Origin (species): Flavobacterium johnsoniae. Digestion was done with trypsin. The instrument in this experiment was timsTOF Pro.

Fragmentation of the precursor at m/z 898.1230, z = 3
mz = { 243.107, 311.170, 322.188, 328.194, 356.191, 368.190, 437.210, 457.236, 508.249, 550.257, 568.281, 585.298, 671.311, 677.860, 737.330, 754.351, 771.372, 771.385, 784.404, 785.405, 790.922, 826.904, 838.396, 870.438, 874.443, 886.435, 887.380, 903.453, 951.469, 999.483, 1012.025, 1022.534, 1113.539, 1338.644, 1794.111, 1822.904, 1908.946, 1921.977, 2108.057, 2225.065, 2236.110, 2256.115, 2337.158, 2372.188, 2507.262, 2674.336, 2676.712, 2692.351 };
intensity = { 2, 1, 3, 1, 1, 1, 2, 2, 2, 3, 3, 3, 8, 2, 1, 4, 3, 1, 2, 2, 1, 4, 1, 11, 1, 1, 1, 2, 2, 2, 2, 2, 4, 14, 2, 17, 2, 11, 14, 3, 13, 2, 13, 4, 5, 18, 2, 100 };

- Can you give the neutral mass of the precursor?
  The calculation (m/z − 1.00728) × 3 returns 2691.347 Da.

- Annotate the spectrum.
  2692.351 is parent, 1822.904 is y16, 2108.057 is y18, 1338.644 is y11, 2337.158 is y20, 2236.110 is y19, 870.438 is b8, 1921.977 is y17, 671.311 is y5, 2507.262 is y22, 754.351 is b7-NH3, 826.904 is y14²⁺, 1113.539 is y9, 568.281 is b6-NH3, 585.298 is b6, 771.372 is b7, 322.188 is y2, 1022.534 is b10-H2O, 243.107 is b3, 903.453 is y16-NH3²⁺, 437.210 is y3, 999.483 is y8, 677.860 is b13²⁺, 508.249 is y4, 2256.115 is b21, 784.404 is y6, 1908.946 is b18, 457.236 is b5, 874.443 is y15-H2O²⁺, 356.191 is b4, 328.194 is a4

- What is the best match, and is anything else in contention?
  * ANGLTQWVGIKDAPQNQSLYADFR, 99%

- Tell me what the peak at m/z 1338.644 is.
  Peak at m/z 1338.644, assigned y11: the last 11 residues (PQNQSLYADFR), charge 1+.

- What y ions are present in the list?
  y2, y3, y4, y5, y6, y8, y9, y11, y14, y16, y17, y18, y19, y20 and y22.

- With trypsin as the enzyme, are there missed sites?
  Missed cleavages: 1; C-terminal to K11.